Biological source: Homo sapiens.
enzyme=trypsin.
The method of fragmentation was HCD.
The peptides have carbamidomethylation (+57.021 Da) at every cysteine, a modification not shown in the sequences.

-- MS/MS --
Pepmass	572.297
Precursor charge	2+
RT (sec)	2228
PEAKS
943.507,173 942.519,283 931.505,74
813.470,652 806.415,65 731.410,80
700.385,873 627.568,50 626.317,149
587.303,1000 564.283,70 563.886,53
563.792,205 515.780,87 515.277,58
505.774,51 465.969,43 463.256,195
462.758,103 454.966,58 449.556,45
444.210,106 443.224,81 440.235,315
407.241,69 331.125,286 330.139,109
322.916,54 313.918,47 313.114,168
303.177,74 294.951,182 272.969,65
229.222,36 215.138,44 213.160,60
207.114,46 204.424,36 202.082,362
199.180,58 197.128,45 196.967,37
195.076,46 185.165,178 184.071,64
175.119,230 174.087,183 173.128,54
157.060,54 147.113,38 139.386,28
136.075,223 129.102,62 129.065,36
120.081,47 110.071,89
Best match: NSQ[Deamidated]LIFHQR 99%
Formula: C50H78N16O15
Calculated monoisotopic mass: 1142.5833 Da
Bond coverage: 8 of 8
Protein's organism: Homo sapiens
Neutral mass: 1142.579 Da
Stretches of unproven order: none
Annotated peaks: 587.303 is y4; 700.385 is y5; 813.470 is y6; 202.082 is b2; 440.235 is y3; 331.125 is b3; 942.519 is y7; 175.119 is y1; 174.087 is a2; 313.114 is b3-H2O; 444.210 is b4; 110.071 is imm H; 303.177 is y2; 407.241 is y6++; 184.071 is b2-H2O; 515.277 is y8++; 120.081 is imm F